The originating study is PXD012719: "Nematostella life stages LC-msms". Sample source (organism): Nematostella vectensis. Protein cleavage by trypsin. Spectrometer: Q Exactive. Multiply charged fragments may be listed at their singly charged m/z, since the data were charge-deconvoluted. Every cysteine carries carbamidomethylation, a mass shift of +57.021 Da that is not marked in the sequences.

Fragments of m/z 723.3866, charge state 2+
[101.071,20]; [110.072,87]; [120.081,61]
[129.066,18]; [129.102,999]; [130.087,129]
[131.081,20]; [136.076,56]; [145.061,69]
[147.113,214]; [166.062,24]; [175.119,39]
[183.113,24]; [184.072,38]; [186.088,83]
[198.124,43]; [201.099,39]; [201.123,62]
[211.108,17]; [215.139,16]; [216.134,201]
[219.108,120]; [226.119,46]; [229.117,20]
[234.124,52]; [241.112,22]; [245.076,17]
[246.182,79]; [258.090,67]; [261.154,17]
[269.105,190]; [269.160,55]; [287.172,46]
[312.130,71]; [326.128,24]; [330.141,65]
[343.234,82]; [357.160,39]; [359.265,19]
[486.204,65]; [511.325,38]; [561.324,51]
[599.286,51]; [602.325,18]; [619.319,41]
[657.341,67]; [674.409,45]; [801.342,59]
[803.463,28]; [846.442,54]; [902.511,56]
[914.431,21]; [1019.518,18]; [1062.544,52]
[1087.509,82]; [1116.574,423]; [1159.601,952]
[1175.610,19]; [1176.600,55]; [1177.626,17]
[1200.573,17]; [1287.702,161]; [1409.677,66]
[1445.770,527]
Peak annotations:
147.113,y1 +K
246.182,y2 +V
359.265,y3 +I
561.324,y5 +SD
674.409,y6 +I
1062.544,y9 +CVE
1159.601,y10 +P
1287.702,y11 +K
287.172,b3 +ASK
1087.509,b10
129.102,y1-H2O
130.087,y1-NH3
269.160,b3-H2O
131.081,a2
1445.770,prec
357.160,int PCV
486.204,int PCVE
599.286,int PCVEI
Candidate: ASKPCVEISDIVK - 0.99
Matched intensity: 57%; Bonds covered: 8 of 12; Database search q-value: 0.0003; Protein: PDZ domain-containing protein (NEMVEDRAFT_v1g110546, A7SA76); Measured neutral mass: 1444.759 Da; Stretches of unproven order: A1-S2, C5-E7, S9-D10